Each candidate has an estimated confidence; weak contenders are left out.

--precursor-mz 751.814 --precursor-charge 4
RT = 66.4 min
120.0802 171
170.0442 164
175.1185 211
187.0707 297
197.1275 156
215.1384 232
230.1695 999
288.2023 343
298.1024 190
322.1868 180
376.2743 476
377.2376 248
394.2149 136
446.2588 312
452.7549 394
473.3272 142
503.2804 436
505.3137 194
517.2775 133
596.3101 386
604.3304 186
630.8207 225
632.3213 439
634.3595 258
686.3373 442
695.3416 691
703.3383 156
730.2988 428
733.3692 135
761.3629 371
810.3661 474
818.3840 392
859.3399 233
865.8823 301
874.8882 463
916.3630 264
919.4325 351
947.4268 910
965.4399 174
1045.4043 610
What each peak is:
120.0802	immonium F
187.0707	internal-GE
230.1695	whole tag
376.2743	y1
377.2376	b1
446.2588	b2-H3PO4
452.7549	y5^2
503.2804	b3-H3PO4
505.3137	y2
517.2775	y6^2
596.3101	y8^2
630.8207	y9-H3PO4^2
632.3213	b4-H3PO4
634.3595	y3
695.3416	y10-H3PO4^2
730.2988	b4
761.3629	b5-H3PO4
810.3661	y12-H3PO4^2
818.3840	b6-H3PO4
859.3399	b5
874.8882	y13-H3PO4^2
916.3630	b6
947.4268	b7-H3PO4
1045.4043	b7
Best candidate: [TMT6plex]-FS[Phospho]GEEGEIEDDES[Phospho]GTENREEK[TMT6plex]
Confidence: probable
Runners-up: -
Elemental formula: C111[13C]8H186N28[15N]2O56P2; From protein: Thyroid hormone receptor-associated protein 3 (THRAP3, Q9Y2W1); Protein positions: 927-947; Species: Homo sapiens; Precursor neutral mass: 3003.227 Da

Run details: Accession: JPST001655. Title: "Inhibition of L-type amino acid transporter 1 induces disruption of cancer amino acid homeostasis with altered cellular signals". Organism of origin: Homo sapiens. The protease here was trypsin. The mass spectrometer used for acquisition was Q Exactive.